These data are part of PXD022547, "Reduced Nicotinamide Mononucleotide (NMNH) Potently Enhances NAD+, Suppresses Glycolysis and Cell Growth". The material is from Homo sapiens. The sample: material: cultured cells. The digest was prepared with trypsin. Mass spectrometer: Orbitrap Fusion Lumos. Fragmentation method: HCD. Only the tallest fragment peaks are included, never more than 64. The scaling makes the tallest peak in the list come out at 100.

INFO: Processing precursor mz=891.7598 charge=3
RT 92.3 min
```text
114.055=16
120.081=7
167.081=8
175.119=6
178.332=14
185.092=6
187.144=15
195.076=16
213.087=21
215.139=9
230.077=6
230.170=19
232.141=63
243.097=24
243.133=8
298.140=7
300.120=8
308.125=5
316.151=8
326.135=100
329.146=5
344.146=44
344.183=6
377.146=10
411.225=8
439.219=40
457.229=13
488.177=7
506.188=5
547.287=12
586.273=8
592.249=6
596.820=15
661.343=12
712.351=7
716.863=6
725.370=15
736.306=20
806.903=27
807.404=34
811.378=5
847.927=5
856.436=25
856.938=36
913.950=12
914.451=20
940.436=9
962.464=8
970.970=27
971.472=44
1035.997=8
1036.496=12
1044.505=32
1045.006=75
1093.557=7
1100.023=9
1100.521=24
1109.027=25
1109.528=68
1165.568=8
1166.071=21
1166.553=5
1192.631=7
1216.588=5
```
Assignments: b1 (114.055), imm(F) (120.081), y1 (175.119), int(TL-CO) (187.144), int(TL) (215.139), int(ND) (230.077), intact tag (230.170), y2 (232.141), b2 (243.097), int(LE) (243.133), a3 (316.151), b3-H2O (326.135), int(NDV) (329.146), b3 (344.146), int(ETL) (344.183), int(FND) (377.146), b4-H2O (439.219), b4 (457.229), int(EFND) (506.188), y8^2+ (547.287), b5 (586.273), y5 (592.249), y9^2+ (596.820), y10^2+ (661.343), y11-NH3^2+ (716.863), y11^2+ (725.370), y7 (736.306), y12^2+ (806.903), y12^2+ 13C (807.404), y13-NH3^2+ (847.927), y13^2+ (856.436), y13^2+ 13C (856.938), y14^2+ (913.950), y14^2+ 13C (914.451), y15-NH3^2+ (962.464), y15^2+ (970.970), y15^2+ 13C (971.472), y16-NH3^2+ (1035.997), y16-NH3^2+ 13C (1036.496), y16^2+ (1044.505), y16^2+ 13C (1045.006), y8 (1093.557), y17-H2O^2+ (1100.023), y17-NH3^2+ (1100.521), y17^2+ (1109.027), y18^2+ (1165.568), y9 (1192.631)
Best candidate: (ac)-AETLEFNDVYQEVK(tmt)GSMNDGR
Est. probability: 0.99
Mods: acetylation on the N-terminus and a TMT 6/10/11-plex tag on K14
Elemental formula: C111[13C]4H178N29[15N]O41S
Matched intensity: 81%
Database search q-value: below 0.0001
Measured neutral mass: 2672.258 Da
Residues the ladder does not order: G15-S16, M17-D19